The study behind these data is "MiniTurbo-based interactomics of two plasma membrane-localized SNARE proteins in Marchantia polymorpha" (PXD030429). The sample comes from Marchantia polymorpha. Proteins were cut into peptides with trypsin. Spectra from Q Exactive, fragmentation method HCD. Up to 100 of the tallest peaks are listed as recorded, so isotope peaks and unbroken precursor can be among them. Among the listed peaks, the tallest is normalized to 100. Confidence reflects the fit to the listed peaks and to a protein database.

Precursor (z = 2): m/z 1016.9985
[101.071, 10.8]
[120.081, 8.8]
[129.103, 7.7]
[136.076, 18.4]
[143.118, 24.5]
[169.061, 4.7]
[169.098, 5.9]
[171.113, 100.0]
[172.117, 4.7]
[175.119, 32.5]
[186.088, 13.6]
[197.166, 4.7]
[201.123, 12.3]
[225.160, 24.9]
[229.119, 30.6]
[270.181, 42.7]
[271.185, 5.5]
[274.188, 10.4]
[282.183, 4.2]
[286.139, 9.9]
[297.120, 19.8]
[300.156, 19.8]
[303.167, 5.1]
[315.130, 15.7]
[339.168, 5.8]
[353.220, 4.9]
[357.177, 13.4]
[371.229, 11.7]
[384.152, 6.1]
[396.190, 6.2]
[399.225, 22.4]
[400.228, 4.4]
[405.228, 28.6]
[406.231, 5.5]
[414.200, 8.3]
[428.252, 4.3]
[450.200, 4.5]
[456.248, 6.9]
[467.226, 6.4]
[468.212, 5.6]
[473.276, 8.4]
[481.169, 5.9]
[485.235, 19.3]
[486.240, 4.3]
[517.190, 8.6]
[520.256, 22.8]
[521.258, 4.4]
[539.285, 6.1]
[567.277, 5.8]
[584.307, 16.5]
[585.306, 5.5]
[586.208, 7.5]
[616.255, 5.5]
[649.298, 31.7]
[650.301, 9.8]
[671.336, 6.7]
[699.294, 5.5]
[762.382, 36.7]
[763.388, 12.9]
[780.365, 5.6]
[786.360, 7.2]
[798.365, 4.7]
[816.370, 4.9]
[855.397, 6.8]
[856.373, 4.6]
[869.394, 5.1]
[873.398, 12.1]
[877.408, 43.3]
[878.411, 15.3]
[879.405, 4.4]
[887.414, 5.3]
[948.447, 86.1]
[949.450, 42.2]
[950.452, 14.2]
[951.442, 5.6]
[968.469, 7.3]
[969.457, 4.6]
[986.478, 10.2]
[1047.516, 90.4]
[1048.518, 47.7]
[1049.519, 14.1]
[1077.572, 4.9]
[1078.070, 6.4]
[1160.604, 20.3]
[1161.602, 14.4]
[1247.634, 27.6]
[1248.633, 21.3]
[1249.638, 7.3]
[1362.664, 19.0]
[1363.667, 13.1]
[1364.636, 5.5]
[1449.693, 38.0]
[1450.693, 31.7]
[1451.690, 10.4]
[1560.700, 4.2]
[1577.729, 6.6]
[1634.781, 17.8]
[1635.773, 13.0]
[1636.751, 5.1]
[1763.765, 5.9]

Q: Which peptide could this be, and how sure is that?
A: VAVEGQSDSIVADIEDMVR
Confidence: 99%

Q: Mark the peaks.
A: b2 at 171.113; y9 at 1047.516; y8 at 948.447; y9 M+1 at 1048.518; y7 at 877.408; b3 at 270.181; y8 M+1 at 949.450; y13 at 1449.693; y6 at 762.382; y1 at 175.119; y13 M+1 at 1450.693; y5 at 649.298; VE internal at 229.119; y3 at 405.228; y11 at 1247.634; a2 at 143.118; y4 at 520.256; b4 at 399.225; y11 M+1 at 1248.633; y10 at 1160.604; EGQ-H2O internal at 297.120; AVE internal at 300.156; y12 at 1362.664; y15 at 1634.781; b6 at 584.307; EGQ internal at 315.130; y7 M+1 at 878.411; y10 M+1 at 1161.602; y8 M+2 at 950.452; y9 M+2 at 1049.519; GQ internal at 186.088; AVEG internal at 357.177; y12 M+1 at 1363.667; y15 M+1 at 1635.773; y6 M+1 at 763.388; SI internal at 201.123; b9 at 873.398; a4 at 371.229; Imm-Q at 101.071; y2 at 274.188; y13 M+2 at 1451.690; b10 at 986.478; VEG internal at 286.139; y5 M+1 at 650.301; VEGQ internal at 414.200; b10-H2O at 968.469; y11 M+2 at 1249.638; b8 at 786.360; b5 at 456.248; b7 at 671.336; b6-NH3 at 567.277; y14-H2O++ at 780.365; y3 M+1 at 406.231; b6 M+1 at 585.306; b3 M+1 at 271.185; b2 M+1 at 172.117; b10-NH3 at 969.457; b9-NH3 at 856.373; b4 M+1 at 400.228; y4 M+1 at 521.258; a5 at 428.252

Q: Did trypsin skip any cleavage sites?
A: There are none.